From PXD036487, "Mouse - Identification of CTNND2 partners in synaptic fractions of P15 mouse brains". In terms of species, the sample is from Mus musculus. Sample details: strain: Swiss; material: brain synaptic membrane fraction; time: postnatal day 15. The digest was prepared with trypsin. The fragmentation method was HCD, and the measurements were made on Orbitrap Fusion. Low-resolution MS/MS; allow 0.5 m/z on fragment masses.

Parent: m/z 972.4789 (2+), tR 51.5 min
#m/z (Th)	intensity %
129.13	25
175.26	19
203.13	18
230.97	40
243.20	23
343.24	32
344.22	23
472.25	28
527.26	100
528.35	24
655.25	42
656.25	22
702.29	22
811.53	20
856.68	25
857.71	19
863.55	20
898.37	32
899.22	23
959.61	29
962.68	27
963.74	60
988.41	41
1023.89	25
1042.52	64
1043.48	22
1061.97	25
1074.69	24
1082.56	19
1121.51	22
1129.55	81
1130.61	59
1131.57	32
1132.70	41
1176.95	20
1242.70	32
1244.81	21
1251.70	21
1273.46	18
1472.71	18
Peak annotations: 175.26 y(1), 203.13 a(2), 230.97 b(2), 343.24 y(3), 527.26 y(5), 528.35 y(5) iso1, 655.25 y(6), 656.25 y(6) iso1, 702.29 b(6), 811.53 y(8), 898.37 y(9), 899.22 y(9) iso1, 959.61 b(9), 963.74 p-H2O++, 1042.52 y(11), 1043.48 y(11) iso1, 1129.55 y(12), 1130.61 y(12) iso1, 1242.70 y(13)
Hits: {"MVIENDLSGSSGVQPSPAR": "very strong, 99%"}
Molecular formula: C80H134N24O30S
Error: +0.7 ppm
Bond coverage: 11 of 18
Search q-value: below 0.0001
Source protein: Disabled 2 interacting protein (Dab2ip, F6QQP6)
Residues: 311-329
Taxon: Mus musculus
Precursor neutral mass: 1942.943 Da
Order not fixed by the main ion series: M1-V2, I3-D6, G12-V13, P15-S16, P17-A18